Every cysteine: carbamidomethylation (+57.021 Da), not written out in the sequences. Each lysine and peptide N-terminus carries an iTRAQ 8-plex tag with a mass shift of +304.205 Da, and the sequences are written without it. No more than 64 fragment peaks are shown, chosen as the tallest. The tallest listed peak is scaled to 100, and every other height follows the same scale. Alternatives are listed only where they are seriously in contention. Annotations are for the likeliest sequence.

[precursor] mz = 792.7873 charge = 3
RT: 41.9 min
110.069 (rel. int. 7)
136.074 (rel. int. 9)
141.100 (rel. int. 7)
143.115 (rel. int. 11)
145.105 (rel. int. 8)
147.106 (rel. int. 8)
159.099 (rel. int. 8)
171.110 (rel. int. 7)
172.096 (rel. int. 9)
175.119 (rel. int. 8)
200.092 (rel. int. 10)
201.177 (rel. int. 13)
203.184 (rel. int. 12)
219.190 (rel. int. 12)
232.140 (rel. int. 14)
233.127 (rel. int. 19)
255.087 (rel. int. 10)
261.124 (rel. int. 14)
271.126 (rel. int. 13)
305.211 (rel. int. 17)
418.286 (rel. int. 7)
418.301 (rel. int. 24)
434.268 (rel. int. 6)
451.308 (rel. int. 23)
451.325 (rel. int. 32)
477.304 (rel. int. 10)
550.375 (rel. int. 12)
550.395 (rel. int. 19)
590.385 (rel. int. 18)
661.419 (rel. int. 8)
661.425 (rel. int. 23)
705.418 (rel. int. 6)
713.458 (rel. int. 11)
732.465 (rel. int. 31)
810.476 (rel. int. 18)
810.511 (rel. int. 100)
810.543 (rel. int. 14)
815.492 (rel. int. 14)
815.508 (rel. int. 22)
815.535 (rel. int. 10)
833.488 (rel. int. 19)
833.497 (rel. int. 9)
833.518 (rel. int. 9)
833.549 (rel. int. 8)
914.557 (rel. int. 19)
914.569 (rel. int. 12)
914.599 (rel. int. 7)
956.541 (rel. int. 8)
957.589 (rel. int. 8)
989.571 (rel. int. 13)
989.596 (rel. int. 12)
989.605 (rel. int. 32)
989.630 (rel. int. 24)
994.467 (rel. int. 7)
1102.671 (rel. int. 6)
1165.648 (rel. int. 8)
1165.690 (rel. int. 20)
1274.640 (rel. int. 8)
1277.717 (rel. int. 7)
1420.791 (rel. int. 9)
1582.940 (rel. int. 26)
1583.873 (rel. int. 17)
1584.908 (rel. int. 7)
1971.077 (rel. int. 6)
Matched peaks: [(136.074, "immonium Y"), (451.325, "y1"), (477.304, "b2"), (550.395, "y2"), (590.385, "b3"), (661.419, "b4"), (713.458, "y3"), (732.465, "b5"), (810.511, "y4"), (815.492, "b6-H2O"), (833.497, "b6"), (914.557, "b7-H2O"), (957.589, "y5"), (989.596, "b8"), (1102.671, "b9"), (1274.640, "y8"), (1971.077, "y16")]
Candidates, best first:
1. TALAATVGIDSDFPYVK - high
Mods: only the fixed ones | Elemental formula: C95[13C]14H174N24[15N]2O32 | Theoretical neutral mass: 2375.3198 Da | Error: +8.5 ppm | Intensity explained: 35% | Observed mass: 2375.340 Da | Residues whose order the peaks leave open: V7-G8, D10-D12

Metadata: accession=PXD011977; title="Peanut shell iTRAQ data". Material from Arachis hypogaea was analysed. Proteins were proteolysed with trypsin. MS instrument: TripleTOF 5600.